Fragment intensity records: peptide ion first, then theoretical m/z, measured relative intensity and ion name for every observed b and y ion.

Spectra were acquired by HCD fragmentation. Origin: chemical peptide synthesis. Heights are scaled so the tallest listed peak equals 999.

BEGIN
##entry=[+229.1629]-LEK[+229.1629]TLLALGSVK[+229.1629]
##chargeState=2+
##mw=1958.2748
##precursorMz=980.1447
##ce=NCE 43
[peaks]
[343.25, 400] [b1] / [376.28, 999] [y1] / [472.30, 410] [b2] / [475.34, 250] [y2] / [562.38, 200] [y3] / [578.89, 190] [b6++] / [614.41, 200] [b7++] / [619.40, 420] [y4] / [670.95, 40] [b8++] / [699.46, 90] [b9++] /
[732.48, 270] [y5] / [742.98, 30] [b10++] / [744.50, 90] [y10++] / [803.52, 280] [y6] / [829.55, 320] [b3] / [916.60, 140] [y7] / [930.60, 380] [b4] / [1029.69, 70] [y8] / [1043.69, 400] [b5] / [1130.73, 70] [y9] /
[1156.77, 340] [b6] / [1227.81, 230] [b7] / [1340.89, 80] [b8] / [1397.91, 40] [b9] / [1484.95, 40] [b10]
END

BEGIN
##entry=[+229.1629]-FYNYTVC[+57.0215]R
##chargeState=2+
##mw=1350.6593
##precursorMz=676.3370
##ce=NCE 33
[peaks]
[175.12, 999] [y1] / [335.15, 180] [y2] / [377.24, 799] [b1] / [434.22, 100] [y3] / [535.27, 200] [y4] / [540.30, 260] [b2] / [654.34, 949] [b3] / [698.33, 210] [y5] / [812.37, 290] [y6] / [817.41, 420] [b4] /
[918.46, 799] [b5] / [975.44, 669] [y7] / [1017.52, 509] [b6] / [1177.55, 320] [b7]
END

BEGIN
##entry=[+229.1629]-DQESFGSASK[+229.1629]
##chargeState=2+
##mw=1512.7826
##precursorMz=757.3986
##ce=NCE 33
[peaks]
[345.20, 999] [b1] / [376.28, 480] [y1] / [463.31, 659] [y2] / [473.26, 380] [b2] / [534.34, 400] [y3] / [602.30, 839] [b3] / [621.38, 190] [y4] / [678.40, 839] [y5] / [689.33, 619] [b4] / [825.47, 440] [y6] /
[836.40, 400] [b5] / [893.42, 130] [b6] / [912.50, 849] [y7] / [980.45, 470] [b7] / [1041.54, 210] [y8] / [1051.49, 390] [b8] / [1138.52, 200] [b9] / [1169.60, 629] [y9]
END

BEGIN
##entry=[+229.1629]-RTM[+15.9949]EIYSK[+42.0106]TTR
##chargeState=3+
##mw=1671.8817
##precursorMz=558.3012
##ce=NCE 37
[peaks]
[175.12, 639] [y1] / [193.64, 110] [b1++] / [244.16, 110] [b2++] / [274.16, 40] [y4++] / [276.17, 120] [y2] / [317.68, 110] [y5++] / [377.21, 320] [y3] / [382.20, 280] [b4++] / [399.21, 120] [y6++] / [438.74, 90] [b5++] /
[520.28, 110] [y8++] / [547.32, 390] [y4] / [563.79, 170] [b7++] / [634.35, 999] [y5] / [648.84, 60] [b8++] / [797.42, 799] [y6] / [910.50, 200] [y7] / [1039.54, 70] [y8] / [1126.58, 20] [b7]
END

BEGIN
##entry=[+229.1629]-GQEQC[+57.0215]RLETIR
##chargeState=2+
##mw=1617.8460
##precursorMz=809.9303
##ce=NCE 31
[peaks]
[175.12, 999] [y1] / [287.19, 70] [b1] / [288.20, 100] [y2] / [389.25, 639] [y3] / [415.25, 80] [b2] / [494.75, 40] [b6++] / [518.29, 40] [y4] / [538.29, 170] [y8++] / [544.29, 340] [b3] / [551.29, 20] [b7++] /
[615.81, 60] [b8++] / [631.38, 140] [y5] / [666.33, 140] [b9++] / [666.84, 90] [y10++] / [722.87, 330] [b10++] / [832.38, 40] [b5] / [947.51, 60] [y7] / [988.48, 100] [b6] / [1075.57, 200] [y8] / [1101.57, 30] [b7] /
[1230.61, 509] [b8] / [1332.67, 60] [y10] / [1444.74, 470] [b10]
END

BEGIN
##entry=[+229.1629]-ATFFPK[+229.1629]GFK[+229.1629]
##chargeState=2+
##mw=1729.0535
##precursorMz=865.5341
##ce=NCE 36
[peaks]
[301.21, 220] [b1] / [376.28, 999] [y1] / [402.26, 210] [b2] / [517.84, 190] [y5++] / [549.32, 310] [b3] / [580.37, 120] [y3] / [591.38, 90] [y6++] / [696.39, 300] [b4] / [715.43, 160] [y8++] / [1034.68, 589] [y5] /
[1181.74, 210] [y6] / [1328.81, 80] [y7] / [1354.79, 80] [b8] / [1429.86, 100] [y8]
END

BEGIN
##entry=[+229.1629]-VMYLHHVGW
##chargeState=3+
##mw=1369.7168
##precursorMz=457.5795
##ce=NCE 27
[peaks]
[205.10, 779] [y1] / [262.12, 350] [y2] / [329.24, 150] [b1] / [374.70, 50] [y6++] / [437.25, 150] [b5++] / [456.23, 30] [y7++] / [460.28, 500] [b2] / [498.25, 140] [y4] / [505.78, 779] [b6++] / [555.31, 270] [b7++] /
[583.82, 689] [b8++] / [623.34, 679] [b3] / [635.30, 350] [y5] / [736.43, 400] [b4] / [748.39, 100] [y6] / [873.49, 999] [b5] / [911.45, 40] [y7]
END

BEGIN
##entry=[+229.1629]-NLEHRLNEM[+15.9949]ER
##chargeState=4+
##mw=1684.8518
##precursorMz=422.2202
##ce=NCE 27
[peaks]
[175.12, 110] [y1] / [226.10, 10] [y3++] / [290.62, 10] [y4++] / [293.84, 110] [b5+++] / [304.16, 150] [y2] / [331.53, 30] [b6+++] / [344.21, 629] [b1] / [362.20, 70] [b4++] / [367.51, 240] [y8+++] / [369.55, 160] [b7+++] /
[410.53, 20] [y9+++] / [412.56, 240] [b8+++] / [440.25, 110] [b5++] / [448.22, 30] [y10+++] / [451.20, 80] [y3] / [457.30, 889] [b2] / [461.57, 50] [b9+++] / [482.24, 200] [y7++] / [496.80, 30] [b6++] / [504.59, 40] [b10+++] /
[550.77, 999] [y8++] / [553.82, 150] [b7++] / [580.24, 30] [y4] / [586.34, 210] [b3] / [615.29, 110] [y9++] / [618.34, 90] [b8++] / [691.86, 10] [b9++] / [694.28, 10] [y5] / [807.37, 10] [y6]
END

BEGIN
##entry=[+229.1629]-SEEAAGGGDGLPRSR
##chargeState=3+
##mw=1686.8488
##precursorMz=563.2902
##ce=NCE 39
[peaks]
[175.12, 70] [y1] / [258.16, 110] [y4++] / [262.15, 30] [y2] / [314.70, 10] [y5++] / [317.20, 30] [b1] / [343.21, 999] [y6++] / [400.72, 10] [y7++] / [418.25, 20] [y3] / [429.23, 10] [y8++] / [446.24, 80] [b2] /
[457.74, 20] [y9++] / [486.25, 40] [y10++] / [515.30, 90] [y4] / [521.77, 30] [y11++] / [575.29, 180] [b3] / [621.81, 40] [y13++] / [646.32, 200] [b4] / [685.41, 50] [y6] / [686.33, 20] [y14++] / [713.86, 10] [b13++] /
[717.36, 100] [b5] / [757.38, 40] [b14++] / [774.38, 40] [b6] / [831.40, 20] [b7] / [888.43, 10] [b8] / [1003.45, 120] [b9] / [1060.47, 40] [b10]
END

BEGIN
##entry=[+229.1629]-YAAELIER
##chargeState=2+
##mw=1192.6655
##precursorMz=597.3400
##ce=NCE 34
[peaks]
[175.12, 999] [y1] / [304.16, 60] [y2] / [393.23, 290] [b1] / [417.25, 40] [y3] / [464.27, 170] [b2] / [530.33, 390] [y4] / [535.31, 210] [b3] / [659.37, 60] [y5] / [664.35, 909] [b4] / [730.41, 160] [y6] /
[777.43, 909] [b5] / [801.45, 400] [y7] / [890.52, 390] [b6] / [1019.56, 400] [b7]
END